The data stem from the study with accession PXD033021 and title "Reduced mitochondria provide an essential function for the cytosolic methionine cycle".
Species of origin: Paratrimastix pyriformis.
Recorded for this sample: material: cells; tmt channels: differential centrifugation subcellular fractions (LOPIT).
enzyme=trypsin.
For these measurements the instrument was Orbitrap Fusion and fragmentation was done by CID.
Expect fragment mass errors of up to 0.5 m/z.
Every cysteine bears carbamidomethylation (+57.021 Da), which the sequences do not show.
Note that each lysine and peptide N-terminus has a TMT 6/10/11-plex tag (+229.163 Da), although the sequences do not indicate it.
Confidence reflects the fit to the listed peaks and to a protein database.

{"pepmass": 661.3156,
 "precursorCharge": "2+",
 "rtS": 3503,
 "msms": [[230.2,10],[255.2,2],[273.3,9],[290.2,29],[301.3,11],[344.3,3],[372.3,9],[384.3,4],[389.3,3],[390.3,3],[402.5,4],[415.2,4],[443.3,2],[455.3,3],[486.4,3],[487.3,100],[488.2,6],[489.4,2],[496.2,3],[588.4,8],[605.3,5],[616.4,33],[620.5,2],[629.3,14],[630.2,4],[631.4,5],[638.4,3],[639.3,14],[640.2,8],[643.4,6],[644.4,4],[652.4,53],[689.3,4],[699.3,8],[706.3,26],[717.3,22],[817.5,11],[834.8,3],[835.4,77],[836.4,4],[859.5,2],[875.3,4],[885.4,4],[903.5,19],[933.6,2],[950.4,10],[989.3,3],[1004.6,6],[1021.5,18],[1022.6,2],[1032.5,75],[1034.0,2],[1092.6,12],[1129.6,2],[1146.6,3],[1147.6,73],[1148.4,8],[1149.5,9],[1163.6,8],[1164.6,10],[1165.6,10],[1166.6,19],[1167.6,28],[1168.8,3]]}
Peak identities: 290.2 is y(2) +DR | 605.3 is y(4) +WE | 706.3 is y(5) +T | 835.4 is y(6) +E | 950.4 is y(7) +D | 1021.5 is y(8) +A | 301.3 is b(1) +A | 372.3 is b(2) +A | 487.3 is b(3) +D | 616.4 is b(4) +E | 717.3 is b(5) +T | 903.5 is b(6) +W | 1032.5 is b(7) +E | 1147.6 is b(8) +D | 817.5 is y(6)-18 | 885.4 is b(6)-18 | 1129.6 is b(8)-18 | 273.3 is a(1) | 344.3 is a(2) | 652.4 is precursor-18^2+ | 488.2 is b(3) isotope | 836.4 is y(6) isotope | 1022.6 is y(8) isotope
Interpretation: AADETWEDR (confidence 0.99)
Molecular formula: C53[13C]4H85N14[15N]O21
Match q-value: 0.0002
Protein: RNA-binding protein 42 (PAPYR_1178, A0ABQ8UV97)
Position in protein: 98-106
Organism: Paratrimastix pyriformis
Neutral mass: 1320.617 Da
Residues whose order the peaks leave open: none